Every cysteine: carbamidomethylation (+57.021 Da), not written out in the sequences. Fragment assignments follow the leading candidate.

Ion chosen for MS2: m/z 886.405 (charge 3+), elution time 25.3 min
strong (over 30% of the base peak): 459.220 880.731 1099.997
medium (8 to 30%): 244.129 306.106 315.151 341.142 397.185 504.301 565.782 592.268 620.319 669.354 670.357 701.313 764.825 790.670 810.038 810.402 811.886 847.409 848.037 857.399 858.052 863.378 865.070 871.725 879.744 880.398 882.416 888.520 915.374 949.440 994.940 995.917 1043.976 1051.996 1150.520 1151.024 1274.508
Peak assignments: 949.440 y8; 592.268 y10++; 764.825 y13++; 994.940 y17++; 1099.997 y19++; 1150.520 y20++; 459.220 b4; 669.354 b6; 341.142 b3-NH3; 880.398 precursor-H2O+++; 880.731 precursor-NH3+++; 244.129 internal-DK; 1151.024 y20++ M+1
Top hit: NDKTPLPSFEESEYADNTDSNKR (0.90)
Mods: none
Bond coverage: 6 of 22
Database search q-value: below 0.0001

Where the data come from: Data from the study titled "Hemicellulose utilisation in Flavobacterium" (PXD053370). Sample organism: Flavobacterium sp. F52. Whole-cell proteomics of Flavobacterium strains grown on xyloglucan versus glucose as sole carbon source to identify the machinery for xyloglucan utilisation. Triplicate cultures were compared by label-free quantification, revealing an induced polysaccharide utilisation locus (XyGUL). Protease for the digest: trypsin. Run on Orbitrap Fusion.